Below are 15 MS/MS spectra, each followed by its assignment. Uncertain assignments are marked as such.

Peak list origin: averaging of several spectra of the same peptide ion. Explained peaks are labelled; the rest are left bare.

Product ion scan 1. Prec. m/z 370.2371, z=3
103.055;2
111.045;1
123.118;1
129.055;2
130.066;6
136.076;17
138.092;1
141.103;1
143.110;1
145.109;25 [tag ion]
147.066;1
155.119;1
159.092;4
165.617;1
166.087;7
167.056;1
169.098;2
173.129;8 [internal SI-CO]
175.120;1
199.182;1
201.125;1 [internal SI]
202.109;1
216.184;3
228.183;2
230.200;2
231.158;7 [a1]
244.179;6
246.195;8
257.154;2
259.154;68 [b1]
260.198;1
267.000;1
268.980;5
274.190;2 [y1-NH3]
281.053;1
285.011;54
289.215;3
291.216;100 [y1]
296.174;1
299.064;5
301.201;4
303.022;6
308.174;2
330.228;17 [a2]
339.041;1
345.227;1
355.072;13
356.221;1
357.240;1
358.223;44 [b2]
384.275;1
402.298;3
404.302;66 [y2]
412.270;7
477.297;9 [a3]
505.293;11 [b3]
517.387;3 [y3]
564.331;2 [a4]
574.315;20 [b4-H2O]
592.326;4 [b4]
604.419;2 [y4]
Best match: (itraq4)-NVFSILK(itraq4) - 99%

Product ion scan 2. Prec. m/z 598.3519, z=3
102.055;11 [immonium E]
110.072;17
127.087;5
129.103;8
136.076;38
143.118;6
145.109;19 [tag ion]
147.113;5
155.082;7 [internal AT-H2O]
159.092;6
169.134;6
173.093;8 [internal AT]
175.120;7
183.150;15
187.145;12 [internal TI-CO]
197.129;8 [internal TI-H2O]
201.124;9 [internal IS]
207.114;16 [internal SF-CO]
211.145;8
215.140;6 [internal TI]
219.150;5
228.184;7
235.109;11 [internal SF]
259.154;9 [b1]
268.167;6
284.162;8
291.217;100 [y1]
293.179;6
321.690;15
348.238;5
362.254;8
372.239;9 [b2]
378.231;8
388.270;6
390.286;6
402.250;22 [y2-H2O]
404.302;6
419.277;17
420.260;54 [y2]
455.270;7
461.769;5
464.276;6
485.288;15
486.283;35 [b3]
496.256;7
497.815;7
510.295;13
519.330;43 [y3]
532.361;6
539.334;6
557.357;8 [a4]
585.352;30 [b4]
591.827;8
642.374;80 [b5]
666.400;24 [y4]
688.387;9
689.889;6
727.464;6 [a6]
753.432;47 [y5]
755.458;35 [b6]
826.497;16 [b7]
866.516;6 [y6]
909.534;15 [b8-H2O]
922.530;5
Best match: (itraq4)-NINVGIATISFVEK(itraq4) - 99%

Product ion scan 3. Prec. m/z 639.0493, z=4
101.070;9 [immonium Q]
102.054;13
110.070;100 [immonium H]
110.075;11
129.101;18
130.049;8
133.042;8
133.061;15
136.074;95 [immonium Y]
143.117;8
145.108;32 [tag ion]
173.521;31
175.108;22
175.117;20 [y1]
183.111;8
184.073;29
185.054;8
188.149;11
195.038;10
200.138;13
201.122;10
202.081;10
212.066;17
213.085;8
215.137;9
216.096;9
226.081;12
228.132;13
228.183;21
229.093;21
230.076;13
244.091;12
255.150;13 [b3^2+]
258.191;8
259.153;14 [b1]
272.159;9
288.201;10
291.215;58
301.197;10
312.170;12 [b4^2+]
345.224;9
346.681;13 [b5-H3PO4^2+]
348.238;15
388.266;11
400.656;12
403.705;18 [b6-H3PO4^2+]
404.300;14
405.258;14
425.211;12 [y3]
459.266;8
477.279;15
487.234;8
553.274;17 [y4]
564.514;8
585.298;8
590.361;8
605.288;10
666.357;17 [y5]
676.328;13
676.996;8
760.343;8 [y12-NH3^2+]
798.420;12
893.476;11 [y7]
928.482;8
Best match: (itraq4)-NIHNS(ph)NLNYNHDNILQSYR - 85%; else (itraq4)-NIHNSNLNY(ph)NHDNILQSYR - 10%
The site of the modification is ambiguous.

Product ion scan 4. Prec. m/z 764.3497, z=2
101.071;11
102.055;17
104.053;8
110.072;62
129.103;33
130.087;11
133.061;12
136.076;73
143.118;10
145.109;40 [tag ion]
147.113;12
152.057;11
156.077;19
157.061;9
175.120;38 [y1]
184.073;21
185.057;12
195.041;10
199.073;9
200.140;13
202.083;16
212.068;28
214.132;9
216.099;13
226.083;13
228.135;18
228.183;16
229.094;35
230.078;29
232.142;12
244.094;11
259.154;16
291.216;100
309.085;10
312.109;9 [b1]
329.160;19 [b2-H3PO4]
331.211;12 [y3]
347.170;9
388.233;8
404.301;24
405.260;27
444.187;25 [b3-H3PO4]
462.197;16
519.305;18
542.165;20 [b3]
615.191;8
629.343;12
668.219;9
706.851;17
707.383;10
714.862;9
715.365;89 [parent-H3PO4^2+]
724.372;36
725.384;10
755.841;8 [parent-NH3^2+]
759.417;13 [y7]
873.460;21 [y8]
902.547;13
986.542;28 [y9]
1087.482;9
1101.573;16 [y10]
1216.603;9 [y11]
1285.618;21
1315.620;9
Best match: (itraq4)-S(ph)DDLNNSNIGVR - 99%

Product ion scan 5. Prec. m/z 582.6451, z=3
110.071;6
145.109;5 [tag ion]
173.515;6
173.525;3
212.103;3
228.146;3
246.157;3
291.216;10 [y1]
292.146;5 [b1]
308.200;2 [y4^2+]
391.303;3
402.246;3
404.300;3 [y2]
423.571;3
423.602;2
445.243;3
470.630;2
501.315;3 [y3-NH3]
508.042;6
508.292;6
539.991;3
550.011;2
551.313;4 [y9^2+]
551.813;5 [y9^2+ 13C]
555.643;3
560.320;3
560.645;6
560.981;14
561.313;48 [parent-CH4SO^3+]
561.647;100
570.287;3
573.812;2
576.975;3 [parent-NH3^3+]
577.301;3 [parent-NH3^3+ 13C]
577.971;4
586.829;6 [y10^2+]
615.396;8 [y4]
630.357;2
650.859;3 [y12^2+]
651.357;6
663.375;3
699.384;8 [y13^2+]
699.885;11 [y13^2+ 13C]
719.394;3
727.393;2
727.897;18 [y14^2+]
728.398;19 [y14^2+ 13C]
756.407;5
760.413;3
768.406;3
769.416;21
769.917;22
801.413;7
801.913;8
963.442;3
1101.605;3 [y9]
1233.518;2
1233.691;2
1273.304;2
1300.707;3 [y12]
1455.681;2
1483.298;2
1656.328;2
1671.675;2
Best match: (itraq4)-M(ox)GPGAASGGERPNLK(itraq4) - 99%

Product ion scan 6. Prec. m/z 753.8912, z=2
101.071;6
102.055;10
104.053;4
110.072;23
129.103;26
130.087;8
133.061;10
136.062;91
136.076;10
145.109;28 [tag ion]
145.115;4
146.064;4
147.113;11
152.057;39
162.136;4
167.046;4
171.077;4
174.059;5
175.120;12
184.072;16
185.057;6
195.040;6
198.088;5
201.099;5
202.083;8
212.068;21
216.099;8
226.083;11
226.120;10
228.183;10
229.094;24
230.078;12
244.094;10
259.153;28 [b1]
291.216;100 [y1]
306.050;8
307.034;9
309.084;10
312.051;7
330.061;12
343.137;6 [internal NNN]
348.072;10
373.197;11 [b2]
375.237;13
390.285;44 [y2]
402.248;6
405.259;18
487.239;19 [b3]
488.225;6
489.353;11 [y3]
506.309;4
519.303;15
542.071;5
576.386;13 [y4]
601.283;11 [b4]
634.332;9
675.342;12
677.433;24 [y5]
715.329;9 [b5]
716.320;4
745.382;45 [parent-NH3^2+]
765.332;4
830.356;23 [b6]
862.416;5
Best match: (itraq4)-NNNNNDTSVVK(itraq4) - 99%

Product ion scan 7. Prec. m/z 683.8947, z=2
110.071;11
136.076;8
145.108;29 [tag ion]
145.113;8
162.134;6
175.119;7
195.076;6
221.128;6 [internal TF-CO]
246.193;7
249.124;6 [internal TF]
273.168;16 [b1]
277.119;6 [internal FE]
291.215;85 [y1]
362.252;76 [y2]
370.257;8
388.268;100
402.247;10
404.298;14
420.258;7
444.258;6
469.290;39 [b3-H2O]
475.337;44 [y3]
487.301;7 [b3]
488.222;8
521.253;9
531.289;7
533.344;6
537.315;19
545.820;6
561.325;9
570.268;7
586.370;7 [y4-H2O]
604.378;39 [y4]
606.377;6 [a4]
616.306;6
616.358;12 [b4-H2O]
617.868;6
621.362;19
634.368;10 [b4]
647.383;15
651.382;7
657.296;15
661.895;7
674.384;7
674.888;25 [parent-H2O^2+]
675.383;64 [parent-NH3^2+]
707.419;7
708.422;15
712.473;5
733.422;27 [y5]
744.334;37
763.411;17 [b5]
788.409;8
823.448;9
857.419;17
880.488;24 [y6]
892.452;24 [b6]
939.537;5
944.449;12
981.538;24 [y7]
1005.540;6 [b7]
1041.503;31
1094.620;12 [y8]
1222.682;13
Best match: (itraq4)-QLTFEEIAK(itraq4) - 99%

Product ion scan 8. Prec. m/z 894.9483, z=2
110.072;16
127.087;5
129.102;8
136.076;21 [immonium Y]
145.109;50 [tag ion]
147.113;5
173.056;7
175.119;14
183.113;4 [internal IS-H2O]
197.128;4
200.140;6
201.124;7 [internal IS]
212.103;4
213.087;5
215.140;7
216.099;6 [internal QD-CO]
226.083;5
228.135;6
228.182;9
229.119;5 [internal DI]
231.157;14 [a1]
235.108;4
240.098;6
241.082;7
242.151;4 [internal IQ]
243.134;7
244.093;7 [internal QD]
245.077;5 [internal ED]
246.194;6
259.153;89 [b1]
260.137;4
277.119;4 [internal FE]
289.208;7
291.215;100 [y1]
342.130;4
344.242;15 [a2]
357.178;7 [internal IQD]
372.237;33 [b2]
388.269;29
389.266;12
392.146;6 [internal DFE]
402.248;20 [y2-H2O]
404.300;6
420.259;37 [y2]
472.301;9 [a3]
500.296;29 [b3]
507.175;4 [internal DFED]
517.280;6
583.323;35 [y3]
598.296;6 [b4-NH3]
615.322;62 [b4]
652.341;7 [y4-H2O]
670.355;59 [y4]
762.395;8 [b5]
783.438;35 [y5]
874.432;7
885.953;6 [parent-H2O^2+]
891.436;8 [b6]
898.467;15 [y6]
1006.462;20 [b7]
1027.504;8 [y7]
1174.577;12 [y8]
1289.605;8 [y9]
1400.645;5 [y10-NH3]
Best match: (itraq4)-NIQDFEDISYEK(itraq4) - 99%

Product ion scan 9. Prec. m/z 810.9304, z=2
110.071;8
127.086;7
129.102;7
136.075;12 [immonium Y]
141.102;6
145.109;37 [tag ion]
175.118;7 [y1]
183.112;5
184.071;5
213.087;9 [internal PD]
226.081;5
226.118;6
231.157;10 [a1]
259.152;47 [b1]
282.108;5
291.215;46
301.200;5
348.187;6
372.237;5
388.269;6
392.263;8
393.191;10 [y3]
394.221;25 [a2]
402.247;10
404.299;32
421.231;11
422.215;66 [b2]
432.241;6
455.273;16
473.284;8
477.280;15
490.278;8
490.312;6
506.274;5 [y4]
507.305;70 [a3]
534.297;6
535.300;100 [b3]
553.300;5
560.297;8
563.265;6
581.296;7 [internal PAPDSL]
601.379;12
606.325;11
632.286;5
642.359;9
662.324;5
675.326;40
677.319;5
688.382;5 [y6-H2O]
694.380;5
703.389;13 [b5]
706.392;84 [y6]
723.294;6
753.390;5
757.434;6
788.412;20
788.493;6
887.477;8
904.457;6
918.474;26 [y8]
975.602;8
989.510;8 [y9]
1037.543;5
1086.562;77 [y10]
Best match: (itraq4)-NYLPAPDSLIMSR - 99%

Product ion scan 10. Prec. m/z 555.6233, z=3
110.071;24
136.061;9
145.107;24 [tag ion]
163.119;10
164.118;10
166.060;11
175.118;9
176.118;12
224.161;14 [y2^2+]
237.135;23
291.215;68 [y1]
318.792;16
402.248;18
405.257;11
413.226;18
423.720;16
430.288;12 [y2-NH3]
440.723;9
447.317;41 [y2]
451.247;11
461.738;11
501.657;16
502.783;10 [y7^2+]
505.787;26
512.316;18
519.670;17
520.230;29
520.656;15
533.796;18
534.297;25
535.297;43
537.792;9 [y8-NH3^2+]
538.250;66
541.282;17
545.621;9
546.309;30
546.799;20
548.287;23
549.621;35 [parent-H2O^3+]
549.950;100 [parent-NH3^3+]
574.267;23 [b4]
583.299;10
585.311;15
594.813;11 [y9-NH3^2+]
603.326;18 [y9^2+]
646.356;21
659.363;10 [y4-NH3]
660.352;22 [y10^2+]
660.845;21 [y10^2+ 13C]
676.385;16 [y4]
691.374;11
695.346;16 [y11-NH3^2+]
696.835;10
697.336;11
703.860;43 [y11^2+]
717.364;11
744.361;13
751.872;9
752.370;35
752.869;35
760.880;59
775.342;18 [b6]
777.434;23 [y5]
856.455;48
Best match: (itraq4)-NSNNSNLTNDRK(itraq4) - 99%

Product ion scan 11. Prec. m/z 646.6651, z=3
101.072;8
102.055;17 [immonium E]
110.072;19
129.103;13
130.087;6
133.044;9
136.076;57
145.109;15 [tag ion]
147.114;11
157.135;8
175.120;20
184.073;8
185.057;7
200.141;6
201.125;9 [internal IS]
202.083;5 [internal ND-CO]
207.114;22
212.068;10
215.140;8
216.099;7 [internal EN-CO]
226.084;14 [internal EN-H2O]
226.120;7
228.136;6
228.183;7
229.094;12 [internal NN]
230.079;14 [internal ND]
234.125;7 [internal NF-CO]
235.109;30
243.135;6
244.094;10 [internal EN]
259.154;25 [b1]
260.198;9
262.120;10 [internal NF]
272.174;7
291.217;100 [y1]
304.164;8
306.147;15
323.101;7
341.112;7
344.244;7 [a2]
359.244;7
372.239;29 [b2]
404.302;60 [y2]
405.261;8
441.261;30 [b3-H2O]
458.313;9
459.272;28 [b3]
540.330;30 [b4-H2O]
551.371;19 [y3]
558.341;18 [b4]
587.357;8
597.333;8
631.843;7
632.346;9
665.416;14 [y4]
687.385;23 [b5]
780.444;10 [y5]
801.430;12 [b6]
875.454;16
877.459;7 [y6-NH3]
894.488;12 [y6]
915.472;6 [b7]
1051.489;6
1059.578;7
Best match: (itraq4)-NISVENNENDNFLK(itraq4) - 99%

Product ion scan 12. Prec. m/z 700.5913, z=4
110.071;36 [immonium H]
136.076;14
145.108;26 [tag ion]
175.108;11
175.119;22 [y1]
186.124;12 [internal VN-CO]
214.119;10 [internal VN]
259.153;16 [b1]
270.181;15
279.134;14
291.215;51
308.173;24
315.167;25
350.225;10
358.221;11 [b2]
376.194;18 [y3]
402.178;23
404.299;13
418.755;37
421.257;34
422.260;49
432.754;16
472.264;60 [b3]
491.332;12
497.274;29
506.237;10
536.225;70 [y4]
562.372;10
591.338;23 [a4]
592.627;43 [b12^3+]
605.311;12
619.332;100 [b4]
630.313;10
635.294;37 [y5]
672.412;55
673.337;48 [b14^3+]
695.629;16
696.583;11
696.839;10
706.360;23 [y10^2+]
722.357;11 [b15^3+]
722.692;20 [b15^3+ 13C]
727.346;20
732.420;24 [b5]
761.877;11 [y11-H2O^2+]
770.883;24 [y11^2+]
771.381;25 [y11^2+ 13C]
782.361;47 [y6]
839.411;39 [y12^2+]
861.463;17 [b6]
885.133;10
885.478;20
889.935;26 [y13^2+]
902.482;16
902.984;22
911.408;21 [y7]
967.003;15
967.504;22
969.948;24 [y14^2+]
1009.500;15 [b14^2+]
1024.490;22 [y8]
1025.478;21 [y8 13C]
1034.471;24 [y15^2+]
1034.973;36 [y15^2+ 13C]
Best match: (itraq4)-NVNFIEC(cam)THEK(itraq4)DLEFVC(cam)SNR - 99%

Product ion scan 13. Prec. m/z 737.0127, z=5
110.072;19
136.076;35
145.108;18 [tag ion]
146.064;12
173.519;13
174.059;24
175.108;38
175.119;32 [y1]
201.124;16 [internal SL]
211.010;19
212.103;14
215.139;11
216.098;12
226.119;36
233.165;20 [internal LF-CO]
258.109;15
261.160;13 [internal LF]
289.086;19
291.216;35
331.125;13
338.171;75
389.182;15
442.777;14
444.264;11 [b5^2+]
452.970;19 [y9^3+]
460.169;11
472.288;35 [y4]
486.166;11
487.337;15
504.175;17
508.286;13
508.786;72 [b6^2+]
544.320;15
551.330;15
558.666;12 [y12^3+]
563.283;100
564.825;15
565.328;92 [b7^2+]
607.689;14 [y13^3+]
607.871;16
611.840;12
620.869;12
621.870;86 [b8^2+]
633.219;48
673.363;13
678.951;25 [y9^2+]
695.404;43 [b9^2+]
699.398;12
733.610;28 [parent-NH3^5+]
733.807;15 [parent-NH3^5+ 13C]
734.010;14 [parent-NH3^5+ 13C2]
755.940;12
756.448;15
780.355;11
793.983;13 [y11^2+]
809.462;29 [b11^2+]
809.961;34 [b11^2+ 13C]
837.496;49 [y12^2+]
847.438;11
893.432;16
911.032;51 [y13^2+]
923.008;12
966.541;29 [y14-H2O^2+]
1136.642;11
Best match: (itraq4)-NNEK(itraq4)LELLFLDNEFSDDIK(itraq4)NK(itraq4)LPSLR - 90%

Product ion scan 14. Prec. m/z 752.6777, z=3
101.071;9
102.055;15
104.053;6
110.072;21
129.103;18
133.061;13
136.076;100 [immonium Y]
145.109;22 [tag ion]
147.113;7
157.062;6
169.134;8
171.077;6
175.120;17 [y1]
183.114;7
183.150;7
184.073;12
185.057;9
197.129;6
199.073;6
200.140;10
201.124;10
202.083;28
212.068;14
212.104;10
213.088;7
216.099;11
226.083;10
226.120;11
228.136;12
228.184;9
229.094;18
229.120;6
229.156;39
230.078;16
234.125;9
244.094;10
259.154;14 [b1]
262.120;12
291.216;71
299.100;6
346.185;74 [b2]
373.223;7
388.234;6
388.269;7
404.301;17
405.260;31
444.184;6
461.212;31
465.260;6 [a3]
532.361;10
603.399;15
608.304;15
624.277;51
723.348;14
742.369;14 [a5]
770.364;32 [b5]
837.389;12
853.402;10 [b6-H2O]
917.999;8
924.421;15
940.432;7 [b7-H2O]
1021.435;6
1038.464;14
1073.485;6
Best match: (itraq4)-NSFNYTSNFNSNVYNGNR - 60%

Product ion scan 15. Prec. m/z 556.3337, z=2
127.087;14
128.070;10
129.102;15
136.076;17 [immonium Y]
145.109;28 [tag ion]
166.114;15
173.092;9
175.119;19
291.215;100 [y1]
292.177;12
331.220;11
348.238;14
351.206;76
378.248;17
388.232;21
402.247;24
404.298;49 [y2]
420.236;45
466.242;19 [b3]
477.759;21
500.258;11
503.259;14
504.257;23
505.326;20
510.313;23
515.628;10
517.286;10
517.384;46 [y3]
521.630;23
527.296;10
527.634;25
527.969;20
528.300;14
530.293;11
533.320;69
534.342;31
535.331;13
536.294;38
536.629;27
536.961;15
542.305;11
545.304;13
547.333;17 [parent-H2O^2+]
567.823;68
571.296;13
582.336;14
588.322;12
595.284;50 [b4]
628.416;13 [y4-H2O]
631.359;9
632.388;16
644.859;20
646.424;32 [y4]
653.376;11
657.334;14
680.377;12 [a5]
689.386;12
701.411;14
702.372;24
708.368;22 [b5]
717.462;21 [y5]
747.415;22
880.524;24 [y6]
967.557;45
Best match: (itraq4)-SYAELIK(itraq4) - 99%

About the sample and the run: Origin (species): Plasmodium falciparum. Ions fragmented via HCD.